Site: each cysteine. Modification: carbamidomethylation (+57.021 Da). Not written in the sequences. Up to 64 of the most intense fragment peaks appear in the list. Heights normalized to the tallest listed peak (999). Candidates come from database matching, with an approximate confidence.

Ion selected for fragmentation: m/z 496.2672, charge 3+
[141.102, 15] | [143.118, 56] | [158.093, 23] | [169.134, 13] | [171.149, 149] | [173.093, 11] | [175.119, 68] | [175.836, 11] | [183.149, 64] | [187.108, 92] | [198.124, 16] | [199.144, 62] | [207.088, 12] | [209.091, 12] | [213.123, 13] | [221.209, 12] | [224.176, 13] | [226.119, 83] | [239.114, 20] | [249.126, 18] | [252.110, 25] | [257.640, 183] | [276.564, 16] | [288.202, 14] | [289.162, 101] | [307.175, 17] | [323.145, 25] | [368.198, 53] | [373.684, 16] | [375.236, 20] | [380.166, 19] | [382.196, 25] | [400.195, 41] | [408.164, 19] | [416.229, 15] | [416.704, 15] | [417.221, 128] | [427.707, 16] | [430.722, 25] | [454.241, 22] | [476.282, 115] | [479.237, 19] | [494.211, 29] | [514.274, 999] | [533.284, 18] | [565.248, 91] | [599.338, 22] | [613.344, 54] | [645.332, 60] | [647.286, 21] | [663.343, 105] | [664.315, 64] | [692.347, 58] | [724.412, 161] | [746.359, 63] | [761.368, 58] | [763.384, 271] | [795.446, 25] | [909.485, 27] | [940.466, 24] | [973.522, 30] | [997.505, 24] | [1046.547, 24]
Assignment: VVNQHNAPIPQGGR (99%)
Elemental formula: C63H103N23O19
Calculated monoisotopic mass: 1485.7801 Da
Intensity explained: 69%
Bond coverage: 10 of 13
From protein: Protein transport protein Sec23A (Sec23a, Q01405)
Organism: Mus musculus
Stretches of unproven order: N3-Q4
Assignments:
y1: 175.119
y3: 289.162
y4: 417.221
y5: 514.274
y5 2+: 257.640
y7: 724.412
y8: 795.446
y9: 909.485
y10: 1046.547
b2: 199.144
b6: 692.347
b7: 763.384
b7 2+: 382.196
b8 2+: 430.722
b9: 973.522
y1-NH3: 158.093
y4-NH3: 400.195
y5-NH3 2+: 249.126
b7-NH3: 746.359
b7-NH3 2+: 373.684
a2: 171.149
int PQ-CO: 198.124
int PQ: 226.119
int HN: 252.110
int HNA: 323.145
int NQH: 380.166
int VNQH: 479.237
int NQHN: 494.211

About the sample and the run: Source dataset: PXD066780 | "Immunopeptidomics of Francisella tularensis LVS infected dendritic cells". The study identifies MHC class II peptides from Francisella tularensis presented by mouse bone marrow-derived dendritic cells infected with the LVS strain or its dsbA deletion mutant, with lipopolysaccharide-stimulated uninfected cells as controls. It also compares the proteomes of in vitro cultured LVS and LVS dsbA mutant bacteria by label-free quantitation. The experiment did not involve protease digestion of the sample. Source instrument: Q Exactive.